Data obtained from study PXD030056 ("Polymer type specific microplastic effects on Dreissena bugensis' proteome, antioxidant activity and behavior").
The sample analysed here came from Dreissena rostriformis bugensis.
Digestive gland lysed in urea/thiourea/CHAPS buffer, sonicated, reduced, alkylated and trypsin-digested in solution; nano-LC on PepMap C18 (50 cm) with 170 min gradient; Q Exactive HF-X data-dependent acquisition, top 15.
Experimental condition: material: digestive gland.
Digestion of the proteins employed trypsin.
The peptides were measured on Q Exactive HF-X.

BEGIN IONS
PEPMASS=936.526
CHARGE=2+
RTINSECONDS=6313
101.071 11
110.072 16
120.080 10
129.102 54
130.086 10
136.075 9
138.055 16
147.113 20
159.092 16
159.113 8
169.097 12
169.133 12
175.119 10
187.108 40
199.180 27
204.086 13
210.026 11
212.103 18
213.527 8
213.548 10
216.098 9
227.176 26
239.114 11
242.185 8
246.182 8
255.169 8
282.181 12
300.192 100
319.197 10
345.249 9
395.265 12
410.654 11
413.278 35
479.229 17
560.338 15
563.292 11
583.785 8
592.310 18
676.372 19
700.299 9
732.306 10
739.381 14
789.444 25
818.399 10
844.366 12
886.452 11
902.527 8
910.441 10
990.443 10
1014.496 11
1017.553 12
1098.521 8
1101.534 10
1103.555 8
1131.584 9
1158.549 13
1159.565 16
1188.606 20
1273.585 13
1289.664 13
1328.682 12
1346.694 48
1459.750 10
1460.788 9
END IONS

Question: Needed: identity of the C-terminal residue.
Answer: Glutamine, Q.

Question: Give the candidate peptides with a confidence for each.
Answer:
  SVLLLGTGNDITQSKVVQ (0.99)

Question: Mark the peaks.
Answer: 101.07 immonium Q, 159.11 a(2), 169.10 b(2)-H2O, 187.11 b(2), 216.10 int. GTG, 282.18 b(3)-H2O, 300.19 b(3), 395.27 b(4)-H2O, 413.28 b(4), 560.34 y(5), 789.44 y(7), 902.53 y(8), 1017.55 y(9), 1131.58 y(10), 1188.61 y(11), 1289.66 y(12), 1328.68 y(13)-H2O, 1346.69 y(13), 1459.75 y(14)

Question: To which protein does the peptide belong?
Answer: Uncharacterized protein (DPMN_036581, A0A9D4RNZ0, Dreissena polymorpha), residues 623 to 640.

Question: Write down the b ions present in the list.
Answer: b2, b3 and b4.

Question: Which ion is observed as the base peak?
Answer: That peak, m/z 300.192, is b(3): the first 3 residues (SVL), charge 1+.

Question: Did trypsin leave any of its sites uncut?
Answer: 1 altogether: after K15.